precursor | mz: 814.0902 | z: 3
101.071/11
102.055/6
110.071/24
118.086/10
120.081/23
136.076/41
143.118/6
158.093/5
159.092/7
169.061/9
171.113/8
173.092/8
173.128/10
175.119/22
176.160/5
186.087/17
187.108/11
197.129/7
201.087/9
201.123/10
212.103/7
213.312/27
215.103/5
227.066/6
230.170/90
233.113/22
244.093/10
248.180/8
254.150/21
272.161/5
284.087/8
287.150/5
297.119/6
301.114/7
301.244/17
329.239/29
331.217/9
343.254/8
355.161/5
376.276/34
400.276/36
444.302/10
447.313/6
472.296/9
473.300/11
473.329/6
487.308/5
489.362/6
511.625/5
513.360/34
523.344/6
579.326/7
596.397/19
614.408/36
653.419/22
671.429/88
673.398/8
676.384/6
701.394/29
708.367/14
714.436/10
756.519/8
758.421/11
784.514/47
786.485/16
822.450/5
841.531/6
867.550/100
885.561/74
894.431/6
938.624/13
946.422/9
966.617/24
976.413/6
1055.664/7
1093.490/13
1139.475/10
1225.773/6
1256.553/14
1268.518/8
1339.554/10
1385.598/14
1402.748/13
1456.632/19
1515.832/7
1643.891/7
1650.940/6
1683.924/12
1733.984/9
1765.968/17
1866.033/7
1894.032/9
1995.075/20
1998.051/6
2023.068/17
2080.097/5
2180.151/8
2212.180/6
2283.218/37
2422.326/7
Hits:
#1 [TMT6plex]-VALTGLTVAEYFRDQEGQDV | almost certain
PTMs: a TMT 6/10/11-plex tag on the N-terminus
Molecular formula: C105[13C]4H171N26[15N]O36
Calculated mass: 2439.2485 Da
Precursor error: +0.1 ppm
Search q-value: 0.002
Protein's organism: Homo sapiens
Observed mass: 2439.249 Da
Peptide ends: one end was not made by the enzyme
Order not shown by the fragments: none
Identified fragments: imm Q 101.071 | imm E 102.055 | y(1) 118.086 | imm F 120.081 | imm Y 136.076 | int. GL-CO 143.118 | int. GQ-CO 158.093 | int. GL 171.113 | int. AE-CO 173.092 | int. TV-CO 173.128 | int. GQ 186.087 | int. AE 201.087 | int. TV 201.123 | y(2)-H2O 215.103 | intact tag 230.170 | y(2) 233.113 | int. DQ 244.093 | int. LTG-H2O 254.150 | int. LTG 272.161 | int. GQD 301.114 | a(1) 301.244 | b(1) 329.239 | b(2) 400.276 | b(3) 513.360 | b(4)-H2O 596.397 | b(4) 614.408 | b(5)-H2O 653.419 | b(5) 671.429 | a(6) 756.519 | b(6) 784.514 | b(7)-H2O 867.550 | b(7) 885.561 | y(8) 946.422 | b(8)-H2O 966.617 | b(9) 1055.664 | y(9) 1093.490 | y(10) 1256.553 | y(11) 1385.598 | y(12) 1456.632 | b(13) 1650.940 | b(14) 1765.968 | a(15) 1866.033 | b(15) 1894.032 | a(16) 1995.075 | b(16) 2023.068 | b(17) 2080.097

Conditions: The sample comes from Homo sapiens. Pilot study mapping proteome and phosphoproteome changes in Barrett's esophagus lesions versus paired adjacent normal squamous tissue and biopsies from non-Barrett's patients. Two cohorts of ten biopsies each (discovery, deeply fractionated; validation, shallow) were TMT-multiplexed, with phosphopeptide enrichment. Sample conditions: material: esophageal biopsy; multiplexed: Barrett's esophagus, paired adjacent normal and non-Barrett's control biopsies. Proteolytic enzyme: trypsin. What were the spectra measured on? Q Exactive HF-X. Fragments with a clear isotope pattern were recalculated as singly charged ions.